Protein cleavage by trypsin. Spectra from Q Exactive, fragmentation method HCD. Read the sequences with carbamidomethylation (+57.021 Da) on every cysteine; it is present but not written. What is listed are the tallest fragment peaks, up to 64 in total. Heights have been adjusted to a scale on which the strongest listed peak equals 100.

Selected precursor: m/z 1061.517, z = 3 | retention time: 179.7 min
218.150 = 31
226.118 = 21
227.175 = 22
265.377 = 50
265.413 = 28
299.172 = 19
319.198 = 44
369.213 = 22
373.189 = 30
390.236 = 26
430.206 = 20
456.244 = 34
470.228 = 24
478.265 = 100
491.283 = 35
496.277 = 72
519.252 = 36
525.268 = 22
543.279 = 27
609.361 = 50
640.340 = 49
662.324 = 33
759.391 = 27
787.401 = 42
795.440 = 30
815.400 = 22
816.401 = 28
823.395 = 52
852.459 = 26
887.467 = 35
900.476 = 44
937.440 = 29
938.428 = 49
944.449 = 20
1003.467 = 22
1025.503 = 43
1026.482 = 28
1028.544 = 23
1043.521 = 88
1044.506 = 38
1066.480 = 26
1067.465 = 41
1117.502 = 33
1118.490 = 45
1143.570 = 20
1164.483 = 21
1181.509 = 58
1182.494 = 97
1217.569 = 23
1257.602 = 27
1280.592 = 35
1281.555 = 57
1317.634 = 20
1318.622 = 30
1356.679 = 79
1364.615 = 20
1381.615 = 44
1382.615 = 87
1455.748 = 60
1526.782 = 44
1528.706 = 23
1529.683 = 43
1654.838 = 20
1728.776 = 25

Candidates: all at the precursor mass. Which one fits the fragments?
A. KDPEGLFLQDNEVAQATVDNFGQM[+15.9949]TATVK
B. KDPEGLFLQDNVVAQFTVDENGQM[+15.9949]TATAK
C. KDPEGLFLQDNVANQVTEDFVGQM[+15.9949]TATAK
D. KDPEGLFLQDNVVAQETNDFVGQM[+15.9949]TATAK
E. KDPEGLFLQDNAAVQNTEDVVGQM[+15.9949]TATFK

(B)

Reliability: firm, 99%
Peak annotations: 218.150 is y2, 226.118 is b2-H2O, 299.172 is internal-VAQ, 319.198 is y3, 390.236 is y4, 470.228 is b4, 491.283 is y5, 640.340 is b6, 787.401 is b7, 823.395 is y8, 900.476 is b8, 937.440 is y9, 1028.544 is b9, 1066.480 is y10, 1143.570 is b10, 1164.483 is y11-NH3, 1181.509 is y11, 1257.602 is b11, 1280.592 is y12, 1317.634 is y13-CH4SO, 1356.679 is b12, 1364.615 is y13-NH3, 1381.615 is y13, 1455.748 is b13, 1526.782 is b14, 1528.706 is y14, 1654.838 is b15